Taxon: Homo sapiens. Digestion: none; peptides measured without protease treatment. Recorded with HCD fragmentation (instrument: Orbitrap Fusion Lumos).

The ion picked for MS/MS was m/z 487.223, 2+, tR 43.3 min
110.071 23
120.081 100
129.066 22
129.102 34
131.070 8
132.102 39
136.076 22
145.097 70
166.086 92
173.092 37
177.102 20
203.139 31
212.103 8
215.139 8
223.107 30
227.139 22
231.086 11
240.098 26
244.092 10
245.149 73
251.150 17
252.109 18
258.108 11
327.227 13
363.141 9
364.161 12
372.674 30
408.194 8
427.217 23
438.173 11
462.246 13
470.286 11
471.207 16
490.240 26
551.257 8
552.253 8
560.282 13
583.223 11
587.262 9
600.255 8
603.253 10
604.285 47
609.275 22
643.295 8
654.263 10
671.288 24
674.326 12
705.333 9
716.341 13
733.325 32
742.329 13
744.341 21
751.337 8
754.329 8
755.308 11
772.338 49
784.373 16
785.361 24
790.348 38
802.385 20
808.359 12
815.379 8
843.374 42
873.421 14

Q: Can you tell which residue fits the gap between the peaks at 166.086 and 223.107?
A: The spacing of 57.021 matches glycine (G), whose residue mass is 57.021.

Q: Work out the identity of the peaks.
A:
- 166.09: y1 +F
- 223.11: y2 +G
- 603.25: y5 +HNE
- 716.34: y6 +L
- 258.11: b2 +EQ
- 751.34: b6
- 808.36: b7 +G
- 240.10: b2-18
- 490.24: b4-18
- 604.29: b5-18
- 733.33: b6-18
- 790.35: b7-18
- 438.17: int HNEG
- 110.07: imm H
- 120.08: imm F

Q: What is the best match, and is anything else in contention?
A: EQLHNEGF
Estimated confidence: very high, 98%
Probably mixed in: TAQNHGYAL/2 at m/z 487.74, with y1 132.10, b2 173.09, y2 203.14, b5 552.25, y5 560.28, b6 609.28, y6 674.33, b7 772.34, y7 802.39, b8 843.37, y8 873.42